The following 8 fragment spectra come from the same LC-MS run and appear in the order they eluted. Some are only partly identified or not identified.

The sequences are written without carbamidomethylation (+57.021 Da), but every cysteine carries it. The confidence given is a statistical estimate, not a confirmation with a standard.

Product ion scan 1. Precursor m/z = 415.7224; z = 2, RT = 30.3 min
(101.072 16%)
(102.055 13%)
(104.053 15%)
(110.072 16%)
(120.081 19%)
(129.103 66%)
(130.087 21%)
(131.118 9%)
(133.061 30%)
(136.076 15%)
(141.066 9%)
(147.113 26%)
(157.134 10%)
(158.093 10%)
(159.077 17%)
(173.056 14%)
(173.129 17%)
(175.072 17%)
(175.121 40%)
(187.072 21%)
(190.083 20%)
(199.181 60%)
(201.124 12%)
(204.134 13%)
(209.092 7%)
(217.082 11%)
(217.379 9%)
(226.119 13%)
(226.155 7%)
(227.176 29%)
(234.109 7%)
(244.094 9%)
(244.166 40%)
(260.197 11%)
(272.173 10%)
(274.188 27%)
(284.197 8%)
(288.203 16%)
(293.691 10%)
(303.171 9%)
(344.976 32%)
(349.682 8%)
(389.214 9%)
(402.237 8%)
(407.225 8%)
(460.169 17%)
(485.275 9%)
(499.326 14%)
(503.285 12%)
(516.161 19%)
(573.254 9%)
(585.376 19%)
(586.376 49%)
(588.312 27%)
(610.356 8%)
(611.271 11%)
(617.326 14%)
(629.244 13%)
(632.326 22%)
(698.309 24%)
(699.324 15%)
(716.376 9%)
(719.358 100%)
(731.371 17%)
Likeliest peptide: VNEVDVR
Conf.: good, 85%
Could also be: none in contention
Monoisotopic mass: 829.4294 Da; Matched intensity: 11%; Backbone bonds with an ion: 5 of 6
Labelled peaks:
102.055,imm E
158.093,y_1-NH3
175.121,y_1
274.188,y_2
389.214,y_3
617.326,y_5
731.371,y_6

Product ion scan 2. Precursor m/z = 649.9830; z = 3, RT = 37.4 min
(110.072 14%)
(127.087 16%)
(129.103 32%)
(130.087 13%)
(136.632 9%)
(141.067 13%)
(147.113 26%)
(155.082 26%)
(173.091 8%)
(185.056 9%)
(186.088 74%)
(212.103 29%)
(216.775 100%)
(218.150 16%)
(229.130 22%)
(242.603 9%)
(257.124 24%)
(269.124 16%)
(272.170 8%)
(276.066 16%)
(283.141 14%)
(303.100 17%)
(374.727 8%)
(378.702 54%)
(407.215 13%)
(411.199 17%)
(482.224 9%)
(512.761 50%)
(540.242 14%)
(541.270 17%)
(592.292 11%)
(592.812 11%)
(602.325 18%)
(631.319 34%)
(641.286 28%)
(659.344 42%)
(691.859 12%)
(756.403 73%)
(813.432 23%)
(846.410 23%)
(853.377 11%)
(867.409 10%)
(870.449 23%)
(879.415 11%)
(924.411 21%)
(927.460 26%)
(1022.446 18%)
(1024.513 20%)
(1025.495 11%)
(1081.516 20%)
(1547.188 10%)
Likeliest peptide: no peptide assigned

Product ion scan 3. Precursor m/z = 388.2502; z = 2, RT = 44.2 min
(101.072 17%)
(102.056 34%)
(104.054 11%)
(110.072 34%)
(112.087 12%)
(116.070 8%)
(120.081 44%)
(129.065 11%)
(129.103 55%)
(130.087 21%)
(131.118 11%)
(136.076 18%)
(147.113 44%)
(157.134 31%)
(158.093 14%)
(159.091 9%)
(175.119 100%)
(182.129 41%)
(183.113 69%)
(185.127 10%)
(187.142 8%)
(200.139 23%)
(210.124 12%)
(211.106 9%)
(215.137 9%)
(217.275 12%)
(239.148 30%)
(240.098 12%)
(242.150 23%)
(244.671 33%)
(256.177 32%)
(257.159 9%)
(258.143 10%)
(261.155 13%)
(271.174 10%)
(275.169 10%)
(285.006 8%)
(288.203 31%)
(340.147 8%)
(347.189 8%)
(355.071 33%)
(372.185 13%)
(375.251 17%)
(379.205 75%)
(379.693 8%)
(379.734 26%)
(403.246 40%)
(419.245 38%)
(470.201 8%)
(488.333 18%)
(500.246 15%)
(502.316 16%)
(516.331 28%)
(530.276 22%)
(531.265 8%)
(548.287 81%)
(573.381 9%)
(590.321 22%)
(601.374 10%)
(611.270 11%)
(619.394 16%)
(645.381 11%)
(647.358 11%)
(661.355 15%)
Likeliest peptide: unidentified

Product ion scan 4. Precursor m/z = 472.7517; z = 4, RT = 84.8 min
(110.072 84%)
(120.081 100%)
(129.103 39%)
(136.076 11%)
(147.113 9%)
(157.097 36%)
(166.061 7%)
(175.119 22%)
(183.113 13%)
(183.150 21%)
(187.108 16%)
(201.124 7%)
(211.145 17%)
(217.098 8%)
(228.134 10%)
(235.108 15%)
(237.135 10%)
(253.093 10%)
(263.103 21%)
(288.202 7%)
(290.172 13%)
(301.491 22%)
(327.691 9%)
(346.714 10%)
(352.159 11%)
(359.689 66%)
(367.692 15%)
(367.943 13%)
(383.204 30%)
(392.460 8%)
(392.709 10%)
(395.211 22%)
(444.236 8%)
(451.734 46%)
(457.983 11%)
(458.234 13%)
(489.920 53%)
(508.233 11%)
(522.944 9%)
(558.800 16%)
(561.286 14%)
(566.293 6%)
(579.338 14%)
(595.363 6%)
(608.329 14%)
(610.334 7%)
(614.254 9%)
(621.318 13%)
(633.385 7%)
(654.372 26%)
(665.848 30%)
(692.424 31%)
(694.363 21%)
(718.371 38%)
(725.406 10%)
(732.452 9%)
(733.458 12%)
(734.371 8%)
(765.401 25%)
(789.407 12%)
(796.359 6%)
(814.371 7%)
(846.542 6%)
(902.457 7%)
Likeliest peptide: unknown

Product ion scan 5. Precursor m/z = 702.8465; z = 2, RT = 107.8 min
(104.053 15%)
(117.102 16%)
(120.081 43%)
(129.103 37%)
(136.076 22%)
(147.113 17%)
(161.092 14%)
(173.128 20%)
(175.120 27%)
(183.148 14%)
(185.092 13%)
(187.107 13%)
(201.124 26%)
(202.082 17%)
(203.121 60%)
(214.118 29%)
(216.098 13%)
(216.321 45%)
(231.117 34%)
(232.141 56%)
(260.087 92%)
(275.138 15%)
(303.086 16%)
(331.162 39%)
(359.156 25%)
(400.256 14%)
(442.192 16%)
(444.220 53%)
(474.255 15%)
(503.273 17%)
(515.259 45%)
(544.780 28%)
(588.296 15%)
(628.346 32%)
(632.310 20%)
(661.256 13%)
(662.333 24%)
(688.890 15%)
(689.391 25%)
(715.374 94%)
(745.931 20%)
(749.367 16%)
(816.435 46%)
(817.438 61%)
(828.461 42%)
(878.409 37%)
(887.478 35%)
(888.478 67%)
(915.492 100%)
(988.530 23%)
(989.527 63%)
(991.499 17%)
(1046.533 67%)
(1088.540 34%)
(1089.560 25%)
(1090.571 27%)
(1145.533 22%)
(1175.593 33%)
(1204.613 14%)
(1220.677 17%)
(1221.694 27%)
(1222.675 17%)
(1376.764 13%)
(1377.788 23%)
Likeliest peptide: no confident match

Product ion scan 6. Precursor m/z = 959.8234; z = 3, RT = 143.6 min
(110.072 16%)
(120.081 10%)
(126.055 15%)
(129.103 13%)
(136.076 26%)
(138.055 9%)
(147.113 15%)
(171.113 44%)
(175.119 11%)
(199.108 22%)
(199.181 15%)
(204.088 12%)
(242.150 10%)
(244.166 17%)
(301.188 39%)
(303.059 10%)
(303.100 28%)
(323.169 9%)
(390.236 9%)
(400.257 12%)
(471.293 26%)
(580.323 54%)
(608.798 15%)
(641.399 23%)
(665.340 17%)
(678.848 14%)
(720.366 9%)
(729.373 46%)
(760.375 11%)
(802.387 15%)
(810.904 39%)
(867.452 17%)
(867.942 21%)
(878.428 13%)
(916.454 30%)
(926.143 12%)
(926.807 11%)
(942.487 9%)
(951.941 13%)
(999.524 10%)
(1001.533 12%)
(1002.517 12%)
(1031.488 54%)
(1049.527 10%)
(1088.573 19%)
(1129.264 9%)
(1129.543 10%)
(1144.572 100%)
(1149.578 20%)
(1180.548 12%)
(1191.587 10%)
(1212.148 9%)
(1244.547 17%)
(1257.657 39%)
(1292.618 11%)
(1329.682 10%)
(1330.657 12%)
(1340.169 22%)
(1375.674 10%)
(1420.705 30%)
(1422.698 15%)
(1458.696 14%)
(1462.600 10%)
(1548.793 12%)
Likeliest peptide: TPPQRPPPQGCLQYILDCNGIAVGPK selected as M+1
Conf.: good, 90%
Could also be: none in contention
Monoisotopic mass: 2875.4473 Da; Matched intensity: 38%; Backbone bonds with an ion: 13 of 25
Labelled peaks:
129.103,y_1-H2O
136.076,imm Y
147.113,y_1
171.113,a_2
199.108,b_2
242.150,int(GIA)
244.166,y_2
301.188,y_3
400.257,y_4
471.293,y_5
580.323,b_5
608.798,b_11++
641.399,y_7
665.340,b_12++
720.366,b_13-H2O++
729.373,b_13++
802.387,b_14-NH3++
810.904,b_14++
867.452,b_15++
1329.682,b_12

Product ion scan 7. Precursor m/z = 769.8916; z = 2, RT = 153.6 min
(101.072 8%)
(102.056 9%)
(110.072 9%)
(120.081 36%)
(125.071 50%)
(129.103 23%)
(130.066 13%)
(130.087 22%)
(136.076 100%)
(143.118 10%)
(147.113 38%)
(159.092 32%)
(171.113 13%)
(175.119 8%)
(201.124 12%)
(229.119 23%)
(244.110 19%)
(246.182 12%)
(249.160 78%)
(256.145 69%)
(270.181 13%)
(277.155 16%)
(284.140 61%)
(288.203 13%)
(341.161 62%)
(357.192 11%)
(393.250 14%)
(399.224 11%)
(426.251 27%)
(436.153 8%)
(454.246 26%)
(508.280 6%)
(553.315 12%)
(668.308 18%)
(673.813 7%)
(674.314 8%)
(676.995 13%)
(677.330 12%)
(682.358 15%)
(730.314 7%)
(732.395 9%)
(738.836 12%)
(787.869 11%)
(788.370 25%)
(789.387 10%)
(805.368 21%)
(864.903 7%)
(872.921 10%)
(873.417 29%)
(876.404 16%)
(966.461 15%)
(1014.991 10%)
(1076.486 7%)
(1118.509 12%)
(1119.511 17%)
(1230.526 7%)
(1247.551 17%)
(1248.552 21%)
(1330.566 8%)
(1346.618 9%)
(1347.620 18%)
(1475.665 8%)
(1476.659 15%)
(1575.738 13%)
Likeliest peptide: no confident match
Several fragments fit a peptide of similar m/z: LYPWGIVEVENQAHCDFVK, charge 3, m/z 768.71; its peaks: y_1 147.113, y_2 246.182, b_2 277.155, y_3 393.250, y_4 508.280, y_5 668.308, y_6 805.368, y_7 876.404, y_9 1118.509, y_10 1247.551, y_11 1346.618, y_12 1475.665

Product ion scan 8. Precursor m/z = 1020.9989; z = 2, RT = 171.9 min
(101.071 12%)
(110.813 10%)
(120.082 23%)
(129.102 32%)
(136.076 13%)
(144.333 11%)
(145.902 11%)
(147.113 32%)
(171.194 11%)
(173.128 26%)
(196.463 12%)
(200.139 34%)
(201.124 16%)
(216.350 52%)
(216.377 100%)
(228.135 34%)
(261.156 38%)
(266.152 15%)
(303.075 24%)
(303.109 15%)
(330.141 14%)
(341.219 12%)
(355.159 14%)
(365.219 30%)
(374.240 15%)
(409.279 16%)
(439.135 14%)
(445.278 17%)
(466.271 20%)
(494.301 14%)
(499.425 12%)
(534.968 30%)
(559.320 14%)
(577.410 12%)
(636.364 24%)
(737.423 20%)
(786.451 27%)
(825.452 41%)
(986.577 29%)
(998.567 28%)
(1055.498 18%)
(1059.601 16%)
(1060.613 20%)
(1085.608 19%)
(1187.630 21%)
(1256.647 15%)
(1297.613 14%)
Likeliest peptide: none found

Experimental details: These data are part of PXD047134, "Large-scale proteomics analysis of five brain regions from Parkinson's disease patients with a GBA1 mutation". The sample derives from Homo sapiens. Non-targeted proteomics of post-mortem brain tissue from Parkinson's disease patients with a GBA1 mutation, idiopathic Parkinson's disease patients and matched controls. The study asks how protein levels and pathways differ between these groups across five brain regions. Experimental condition: material: brain tissue; clinical group: idiopathic Parkinson's disease. Digestion of the proteins employed trypsin. The peptide ions were fragmented by HCD; the mass spectrometer was Q Exactive HF.